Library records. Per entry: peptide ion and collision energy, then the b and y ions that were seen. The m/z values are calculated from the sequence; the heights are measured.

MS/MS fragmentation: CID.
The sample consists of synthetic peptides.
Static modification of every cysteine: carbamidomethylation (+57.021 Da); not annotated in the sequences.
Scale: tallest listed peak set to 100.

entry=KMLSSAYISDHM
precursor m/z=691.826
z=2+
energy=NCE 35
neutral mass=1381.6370
peak_mz;Relative intensity;Ion
617.300;100.0;b11^2+
1123.509;79.0;y10
1254.549;66.0;y11
1010.425;65.0;y9
1096.534;53.0;b10
894.475;44.0;b8
489.176;36.0;y4
765.324;31.0;y6
923.393;31.0;y8
602.260;26.0;y5
836.361;22.0;y7
781.391;21.0;b7
287.117;18.0;y2
618.328;18.0;b6
981.507;13.0;b9
627.778;9.0;y11^2+
373.227;8.0;b3
547.291;8.0;b5
402.144;7.0;y3
460.259;5.0;b4
260.143;4.0;b2
562.258;4.0;y10^2+
491.257;2.0;b9^2+
1233.593;1.0;b11

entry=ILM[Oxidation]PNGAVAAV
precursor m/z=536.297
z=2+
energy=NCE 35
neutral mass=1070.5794
peak_mz;Relative intensity;Ion
812.433;100.0;b8
698.383;85.7;y8
430.266;78.6;y5
883.471;71.4;b9
954.508;64.3;b10
374.211;57.1;b3
487.287;57.1;y6
713.365;50.0;b7
359.229;35.7;y4
471.264;35.7;b4
958.503;35.7;y10
260.160;28.6;y3
189.123;21.4;y2
845.419;14.3;y9
227.175;7.1;b2
585.307;7.1;b5

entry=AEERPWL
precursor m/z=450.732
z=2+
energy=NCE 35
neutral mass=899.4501
peak_mz;Relative intensity;Ion
700.378;100.0;y5
201.087;41.9;b2
769.363;32.6;b6
415.234;30.2;y3
385.185;24.4;b6^2+
486.231;22.1;b4
571.335;17.4;y4
583.283;8.1;b5
330.130;7.0;b3
132.102;4.7;y1
318.181;4.7;y2
350.692;3.5;y5^2+
243.619;2.3;b4^2+
829.420;2.3;y6

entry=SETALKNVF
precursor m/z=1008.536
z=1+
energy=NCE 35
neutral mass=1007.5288
peak_mz;Relative intensity;Ion
843.457;100.0;b8
744.389;26.0;b7
502.251;17.0;b5
507.293;11.0;y4
630.346;9.0;b6
792.461;8.0;y7
620.377;7.0;y5
389.167;4.0;b4
691.414;3.0;y6

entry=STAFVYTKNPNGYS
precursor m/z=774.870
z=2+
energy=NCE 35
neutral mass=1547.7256
peak_mz;Relative intensity;Ion
669.324;100.0;b6
651.273;50.0;y6
1043.479;47.0;y9
722.349;32.0;b13^2+
880.416;25.0;y8
1012.510;21.0;b9
537.230;19.0;y5
506.261;14.0;b5
680.830;12.0;y12^2+
1142.548;9.0;y10
555.285;8.0;b10^2+
898.467;8.0;b8
612.306;7.0;b11^2+
640.817;6.0;b12^2+
407.193;5.0;b4
571.777;5.0;y10^2+
645.312;5.0;y11^2+
731.354;5.0;y13^2+
440.178;3.0;y4
522.243;3.0;y9^2+
1223.605;3.0;b11
1280.627;3.0;b12
269.113;2.0;y2
326.135;2.0;y3
449.737;2.0;b8^2+
1289.616;1.0;y11

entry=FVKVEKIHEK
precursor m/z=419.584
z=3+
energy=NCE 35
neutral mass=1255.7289
peak_mz;Relative intensity;Ion
505.803;100.0;y8^2+
555.338;36.8;y9^2+
441.756;11.6;y7^2+
491.298;10.5;b8^2+
263.653;8.4;y4^2+
526.298;8.4;y4
247.144;7.4;b2
327.700;5.3;y5^2+
474.307;4.2;b4
603.350;4.2;b5
147.113;3.2;y1
366.226;3.2;b6^2+
375.239;3.2;b3
654.393;3.2;y5
276.155;2.1;y2
302.179;2.1;b5^2+
392.222;2.1;y6^2+
731.445;2.1;b6
783.436;2.1;y6
882.504;2.1;y7
207.111;1.1;y3^2+